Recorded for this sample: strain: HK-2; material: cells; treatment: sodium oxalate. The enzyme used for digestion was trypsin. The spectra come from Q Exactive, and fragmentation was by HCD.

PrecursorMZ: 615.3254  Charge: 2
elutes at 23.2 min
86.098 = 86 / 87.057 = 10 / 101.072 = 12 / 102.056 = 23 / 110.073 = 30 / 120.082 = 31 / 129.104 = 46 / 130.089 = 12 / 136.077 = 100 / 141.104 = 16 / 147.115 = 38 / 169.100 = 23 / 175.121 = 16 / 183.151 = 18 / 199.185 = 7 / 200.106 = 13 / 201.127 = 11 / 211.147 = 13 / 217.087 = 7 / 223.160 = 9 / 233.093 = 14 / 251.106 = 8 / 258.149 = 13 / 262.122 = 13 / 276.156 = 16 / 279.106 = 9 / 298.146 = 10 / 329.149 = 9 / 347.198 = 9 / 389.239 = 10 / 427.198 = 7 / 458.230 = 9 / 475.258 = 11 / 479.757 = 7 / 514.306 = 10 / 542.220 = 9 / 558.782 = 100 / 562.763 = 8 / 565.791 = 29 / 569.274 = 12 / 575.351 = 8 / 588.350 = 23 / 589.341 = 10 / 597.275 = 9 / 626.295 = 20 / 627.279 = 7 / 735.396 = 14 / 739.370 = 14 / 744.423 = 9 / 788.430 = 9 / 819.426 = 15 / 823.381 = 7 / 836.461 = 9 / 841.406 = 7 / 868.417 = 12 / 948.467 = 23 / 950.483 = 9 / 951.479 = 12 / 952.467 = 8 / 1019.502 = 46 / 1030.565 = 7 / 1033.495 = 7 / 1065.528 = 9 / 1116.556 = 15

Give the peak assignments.
147.115 is y1 +K; 276.156 is y2 +E; 575.351 is y5 +SVL; 819.426 is y7 +ED; 948.467 is y8 +E; 1019.502 is y9 +A; 1116.556 is y10 +P; 558.782 is y10²⁺; 211.147 is b2 +LP; 841.406 is b8; 129.104 is y1-H2O; 130.089 is y1-NH3; 258.149 is y2-H2O; 1065.528 is b10-H2O; 183.151 is a2; 298.146 is PAE internal; 542.220 is PAEED internal; 86.098 is immonium L/I; 102.056 is immonium E

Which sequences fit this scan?
LPAEEDSVLEK
Estimated confidence: 0.99
Alternatives: none in contention

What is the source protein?
Microtubule-associated protein 4 (MAP4, P27816), residues 637 to 647.

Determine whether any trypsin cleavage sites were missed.
There are none.

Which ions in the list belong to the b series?
b2 and b8.